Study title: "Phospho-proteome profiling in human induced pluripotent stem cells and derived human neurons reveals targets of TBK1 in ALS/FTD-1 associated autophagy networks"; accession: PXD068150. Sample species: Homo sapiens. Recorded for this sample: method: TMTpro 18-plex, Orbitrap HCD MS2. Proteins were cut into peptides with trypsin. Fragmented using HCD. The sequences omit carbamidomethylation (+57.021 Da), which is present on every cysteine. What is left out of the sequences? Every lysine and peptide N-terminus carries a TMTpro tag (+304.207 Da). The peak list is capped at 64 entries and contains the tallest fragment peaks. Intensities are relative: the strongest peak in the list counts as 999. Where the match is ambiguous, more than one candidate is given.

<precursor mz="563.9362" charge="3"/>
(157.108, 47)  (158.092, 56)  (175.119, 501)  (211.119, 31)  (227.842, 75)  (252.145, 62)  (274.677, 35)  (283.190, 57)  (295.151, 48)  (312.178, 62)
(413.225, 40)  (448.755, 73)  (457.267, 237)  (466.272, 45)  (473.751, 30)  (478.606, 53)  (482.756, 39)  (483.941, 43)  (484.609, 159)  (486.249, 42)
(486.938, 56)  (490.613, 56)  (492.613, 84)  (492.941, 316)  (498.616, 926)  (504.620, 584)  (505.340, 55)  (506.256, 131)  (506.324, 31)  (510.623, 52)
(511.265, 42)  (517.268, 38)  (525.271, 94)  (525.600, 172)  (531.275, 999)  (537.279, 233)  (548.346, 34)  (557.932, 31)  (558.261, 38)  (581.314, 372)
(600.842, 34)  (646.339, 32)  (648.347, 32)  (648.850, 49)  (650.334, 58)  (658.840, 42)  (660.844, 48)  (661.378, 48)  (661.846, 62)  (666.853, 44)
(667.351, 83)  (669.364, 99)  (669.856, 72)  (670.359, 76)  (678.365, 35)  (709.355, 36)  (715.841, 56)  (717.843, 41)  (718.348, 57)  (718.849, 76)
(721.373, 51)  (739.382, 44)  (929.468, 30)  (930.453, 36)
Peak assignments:
175.119 → y_1 +R
312.178 → y_2 +H
413.225 → y_3 +T
581.314 → y_5 +PA
548.346 → b_2 +SR
274.677 → b_2++
157.108 → y_1-H2O
158.092 → y_1-NH3
295.151 → y_2-NH3
650.334 → y_6-H3PO4
721.373 → y_7-H3PO4
506.256 → b_6-H3PO4++
709.355 → b_10-H3PO4++
531.275 → parent-H3PO4+++
557.932 → parent-H2O+++
558.261 → parent-NH3+++
Ranked matches: {"SRS[Phospho]RAS[Phospho]PATHR": 0.80, "S[Phospho]RSRAS[Phospho]PATHR": 0.10, "S[Phospho]RS[Phospho]RASPATHR": 0.05}
Protein match: Serine/arginine repetitive matrix protein 2 (SRRM2, Q9UQ35) | Location: 1864-1874 | Organism: Homo sapiens | Precursor neutral mass: 1688.787 Da